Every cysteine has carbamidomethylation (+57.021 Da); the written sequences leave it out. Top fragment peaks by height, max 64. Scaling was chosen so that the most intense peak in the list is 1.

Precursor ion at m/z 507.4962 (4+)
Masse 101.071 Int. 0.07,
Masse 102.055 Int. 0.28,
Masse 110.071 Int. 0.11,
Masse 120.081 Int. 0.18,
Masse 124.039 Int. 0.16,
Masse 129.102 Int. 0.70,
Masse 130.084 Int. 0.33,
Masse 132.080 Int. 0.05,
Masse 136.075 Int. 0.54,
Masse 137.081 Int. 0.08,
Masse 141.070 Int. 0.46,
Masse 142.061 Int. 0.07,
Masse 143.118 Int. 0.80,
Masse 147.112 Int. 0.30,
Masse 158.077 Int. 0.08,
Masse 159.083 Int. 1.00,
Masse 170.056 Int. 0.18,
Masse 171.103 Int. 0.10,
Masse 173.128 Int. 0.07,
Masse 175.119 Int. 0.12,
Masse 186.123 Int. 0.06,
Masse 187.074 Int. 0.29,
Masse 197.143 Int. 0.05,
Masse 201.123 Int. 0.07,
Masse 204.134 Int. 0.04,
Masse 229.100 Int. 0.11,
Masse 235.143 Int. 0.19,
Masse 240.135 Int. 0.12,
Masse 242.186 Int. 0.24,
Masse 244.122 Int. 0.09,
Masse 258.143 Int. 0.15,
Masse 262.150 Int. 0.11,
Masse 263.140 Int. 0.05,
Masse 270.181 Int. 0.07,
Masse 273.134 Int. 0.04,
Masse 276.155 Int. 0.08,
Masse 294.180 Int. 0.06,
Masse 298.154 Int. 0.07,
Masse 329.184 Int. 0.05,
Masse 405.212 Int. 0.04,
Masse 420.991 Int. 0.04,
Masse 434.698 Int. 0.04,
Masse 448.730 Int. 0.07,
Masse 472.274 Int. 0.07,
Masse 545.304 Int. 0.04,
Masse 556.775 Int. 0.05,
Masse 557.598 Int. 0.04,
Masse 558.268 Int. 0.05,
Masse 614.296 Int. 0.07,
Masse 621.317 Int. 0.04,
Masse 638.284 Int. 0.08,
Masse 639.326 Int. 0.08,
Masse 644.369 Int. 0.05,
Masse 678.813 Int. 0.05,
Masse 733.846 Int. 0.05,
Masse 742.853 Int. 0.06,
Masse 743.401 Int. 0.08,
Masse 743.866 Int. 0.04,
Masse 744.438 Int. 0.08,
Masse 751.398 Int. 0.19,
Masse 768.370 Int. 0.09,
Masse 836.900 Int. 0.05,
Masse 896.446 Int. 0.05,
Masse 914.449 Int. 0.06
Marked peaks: 147.112 y1, 276.155 y2, 639.326 y5, 768.370 y6, 556.775 y9^2, 614.296 y10^2, 678.813 y11^2, 742.853 y12^2, 557.598 y13^3, 187.074 b2, 129.102 y1-H2O, 130.084 y1-NH3, 258.143 y2-H2O, 621.317 y5-H2O, 733.846 y12-H2O^2, 102.055 immonium E, 136.075 immonium Y
Rank 1: GEGIWKEDSEKESYLEK (very high)
Molecular formula: C89H135N21O33
Theoretical neutral mass: 2025.9531 Da
Explained intensity: 35%
Cleavages seen: 10 of 16
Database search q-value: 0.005
From protein: Protein C3orf33 (C3orf33, Q6P1S2)
Organism: Homo sapiens
Neutral mass: 2025.956 Da

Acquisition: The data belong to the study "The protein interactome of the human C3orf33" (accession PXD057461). Sample species: Homo sapiens. Experimental condition: strain: U2OS; material: cells; genotype: stable expression of 3xFlag-tagged C3orf33; treatment: anti-Flag affinity purification; medium: DMEM high glucose with 10% FBS; extract: anti-Flag bead eluate (3xFlag peptide competition). The peptides come from proteins digested with trypsin. The mass spectrometer was Q Exactive.